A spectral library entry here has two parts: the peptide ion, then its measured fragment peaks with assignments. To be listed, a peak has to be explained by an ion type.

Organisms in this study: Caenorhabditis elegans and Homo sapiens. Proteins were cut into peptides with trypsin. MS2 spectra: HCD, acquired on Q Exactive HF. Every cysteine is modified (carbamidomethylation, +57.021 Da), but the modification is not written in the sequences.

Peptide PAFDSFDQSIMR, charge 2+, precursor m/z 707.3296
101.071: 47 [immonium Q]
120.081: 452 [immonium F]
141.102: 784 [a2]
169.097: 999 [b2]
173.128: 92 [int SI-CO]
175.119: 215 [y1]
183.113: 58 [int SI-H2O]
191.118: 80 [int AF-CO]
201.123: 156 [int SI]
207.113: 38 [int SF-CO]
219.113: 44 [int AF]
235.108: 46 [int SF]
263.102: 63 [int FD]
306.159: 114 [y2]
316.167: 102 [b3]
350.136: 39 [int FDS]
431.193: 113 [b4]
506.276: 65 [y4]
617.310: 49 [y5-NH3]
634.334: 348 [y5]
749.363: 174 [y6]
896.427: 156 [y7]
983.464: 384 [y8]
1098.492: 358 [y9]
1227.541: 38 [y10-H2O]
1245.559: 484 [y10]
1316.592: 295 [y11]
Match confidence: near certain, 99%

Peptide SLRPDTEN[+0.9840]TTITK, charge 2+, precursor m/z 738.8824
102.056: 136 [immonium E]
129.103: 966 [y1-H2O]
130.087: 415 [y1-NH3]
147.113: 999 [y1]
173.129: 213 [a2]
201.123: 498 [b2]
230.150: 164 [y2-H2O]
248.161: 611 [y2]
357.225: 145 [b3]
395.199: 136 [y7-H2O(2+)]
462.293: 103 [y4]
549.759: 113 [b10-H2O(2+)]
563.341: 247 [y5]
569.304: 161 [b5]
914.425: 429 [b8]
1098.517: 126 [b10-H2O]
1116.514: 220 [b10]
1201.601: 144 [a11]
1229.599: 182 [b11]
Match confidence: near certain, 99%